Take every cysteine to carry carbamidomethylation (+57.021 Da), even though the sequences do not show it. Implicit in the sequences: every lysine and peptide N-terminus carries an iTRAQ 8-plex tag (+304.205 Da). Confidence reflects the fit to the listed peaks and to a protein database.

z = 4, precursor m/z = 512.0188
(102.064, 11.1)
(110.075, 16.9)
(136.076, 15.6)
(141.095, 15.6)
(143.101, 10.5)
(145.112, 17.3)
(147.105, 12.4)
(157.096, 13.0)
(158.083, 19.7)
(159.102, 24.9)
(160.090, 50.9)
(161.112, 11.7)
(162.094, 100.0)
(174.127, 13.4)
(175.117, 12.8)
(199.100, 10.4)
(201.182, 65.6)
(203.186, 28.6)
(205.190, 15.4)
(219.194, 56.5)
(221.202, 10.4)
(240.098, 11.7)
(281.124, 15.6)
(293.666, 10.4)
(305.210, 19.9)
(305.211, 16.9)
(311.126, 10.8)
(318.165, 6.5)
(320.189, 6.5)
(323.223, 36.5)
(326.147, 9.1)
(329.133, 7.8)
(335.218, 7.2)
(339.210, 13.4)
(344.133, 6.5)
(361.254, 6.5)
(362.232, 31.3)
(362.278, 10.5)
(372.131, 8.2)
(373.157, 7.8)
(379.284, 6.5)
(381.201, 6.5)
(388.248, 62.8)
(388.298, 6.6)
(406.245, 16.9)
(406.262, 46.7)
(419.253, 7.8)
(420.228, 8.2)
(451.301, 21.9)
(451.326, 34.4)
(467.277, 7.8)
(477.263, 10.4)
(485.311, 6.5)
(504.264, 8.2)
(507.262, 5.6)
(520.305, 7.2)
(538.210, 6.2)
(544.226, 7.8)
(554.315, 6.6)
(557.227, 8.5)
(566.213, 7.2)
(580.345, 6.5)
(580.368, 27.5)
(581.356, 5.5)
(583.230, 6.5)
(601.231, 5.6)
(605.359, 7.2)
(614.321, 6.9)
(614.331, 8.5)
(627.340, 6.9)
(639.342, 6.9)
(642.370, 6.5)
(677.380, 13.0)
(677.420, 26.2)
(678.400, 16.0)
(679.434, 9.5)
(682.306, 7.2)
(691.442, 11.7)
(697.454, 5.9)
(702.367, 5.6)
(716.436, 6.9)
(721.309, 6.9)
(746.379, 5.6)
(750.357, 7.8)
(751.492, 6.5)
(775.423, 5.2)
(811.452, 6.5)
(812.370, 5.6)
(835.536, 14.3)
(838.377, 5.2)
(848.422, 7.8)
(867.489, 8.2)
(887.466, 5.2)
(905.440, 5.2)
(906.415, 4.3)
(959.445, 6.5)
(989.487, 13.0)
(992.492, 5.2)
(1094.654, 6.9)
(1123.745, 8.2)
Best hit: TPCNAGTFSQPEK (0.90)
Theoretical neutral mass: 2044.0509 Da
Mass error: -2.3 ppm
Share of listed intensity explained: 12%
Bonds covered: 6 of 12
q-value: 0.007
Precursor neutral mass: 2044.046 Da
Fragment ions: 451.326 (y1), 580.368 (y2), 677.420 (y3), 339.210 (y3^2+), 406.262 (b1), 848.422 (b5), 905.440 (b6), 485.311 (b2-H2O)

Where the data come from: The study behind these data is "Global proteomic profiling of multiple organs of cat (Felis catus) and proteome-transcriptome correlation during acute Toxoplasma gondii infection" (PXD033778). This sample is of Felis catus origin. Sample details: time: 7 days post-infection. Peptides were generated by digestion with trypsin. The spectra were recorded on TripleTOF 5600.